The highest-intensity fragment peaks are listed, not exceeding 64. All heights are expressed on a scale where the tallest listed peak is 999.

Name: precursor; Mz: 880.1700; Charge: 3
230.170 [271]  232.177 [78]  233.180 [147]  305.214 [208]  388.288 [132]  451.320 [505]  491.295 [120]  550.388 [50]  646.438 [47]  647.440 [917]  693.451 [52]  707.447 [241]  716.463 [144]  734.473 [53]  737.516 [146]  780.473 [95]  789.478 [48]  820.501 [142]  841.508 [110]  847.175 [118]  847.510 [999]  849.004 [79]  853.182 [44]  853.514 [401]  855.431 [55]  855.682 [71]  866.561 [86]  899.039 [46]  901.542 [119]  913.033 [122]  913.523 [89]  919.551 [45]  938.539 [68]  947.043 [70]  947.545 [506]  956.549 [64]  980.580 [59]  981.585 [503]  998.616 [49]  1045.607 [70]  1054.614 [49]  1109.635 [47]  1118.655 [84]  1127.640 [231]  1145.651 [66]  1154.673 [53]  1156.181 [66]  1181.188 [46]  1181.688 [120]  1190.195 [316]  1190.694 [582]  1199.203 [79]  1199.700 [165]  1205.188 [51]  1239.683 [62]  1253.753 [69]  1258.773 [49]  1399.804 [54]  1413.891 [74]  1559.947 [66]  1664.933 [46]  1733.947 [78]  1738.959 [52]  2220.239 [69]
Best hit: (+304.21)-K(+304.21)EDK(+304.21)PEGQS(+79.97)PVK(+304.21) - 0.99
Formula: C89[13C]28H197N20[15N]8O36P | Bond coverage: 10 of 11 | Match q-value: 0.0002 | Source protein: (E3-independent) E2 ubiquitin-conjugating enzyme (UBE2O, Q9C0C9) | Location: 888-899 | Precursor neutral mass: 2637.488 Da | Stretches of unproven order: P5-E6
Marked peaks:
230.170 [271](?)  232.177 [78](?)  233.180 [147](?)  305.214 [208](tag ion)  388.288 [132](?)  451.320 [505](y1)  491.295 [120](b3^2)  550.388 [50](y2)  646.438 [47](?)  647.440 [917](y3)  693.451 [52](?)  707.447 [241](b4^2)  716.463 [144](y4-H3PO4)  734.473 [53](?)  737.516 [146](b1)  780.473 [95](y9-H3PO4^2)  789.478 [48](?)  820.501 [142](b6^2)  841.508 [110](?)  847.175 [118](?)  847.510 [999](parent-H3PO4^3)  849.004 [79](b7^2)  853.182 [44](?)  853.514 [401](?)  855.431 [55](?)  855.682 [71](?)  866.561 [86](b2)  899.039 [46](?)  901.542 [119](y6-H3PO4)  913.033 [122](b8^2)  913.523 [89](?)  919.551 [45](?)  938.539 [68](?)  947.043 [70](?)  947.545 [506](b9-H3PO4^2)  956.549 [64](?)  980.580 [59](?)  981.585 [503](b3)  998.616 [49](?)  1045.607 [70](b11-H3PO4^2)  1054.614 [49](?)  1109.635 [47](?)  1118.655 [84](?)  1127.640 [231](y8-H3PO4)  1145.651 [66](?)  1154.673 [53](?)  1156.181 [66](?)  1181.188 [46](?)  1181.688 [120](?)  1190.195 [316](?)  1190.694 [582](?)  1199.203 [79](?)  1199.700 [165](?)  1205.188 [51](?)  1239.683 [62](?)  1253.753 [69](?)  1258.773 [49](?)  1399.804 [54](?)  1413.891 [74](b4)  1559.947 [66](y9-H3PO4)  1664.933 [46](?)  1733.947 [78](?)  1738.959 [52](?)  2220.239 [69](?)

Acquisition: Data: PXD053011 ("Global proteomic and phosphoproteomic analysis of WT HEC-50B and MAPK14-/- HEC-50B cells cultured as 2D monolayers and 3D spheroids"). The sample was obtained from Homo sapiens. Proteolytic enzyme: trypsin. Tandem mass spectra were obtained on Orbitrap Exploris 480 by means of HCD fragmentation.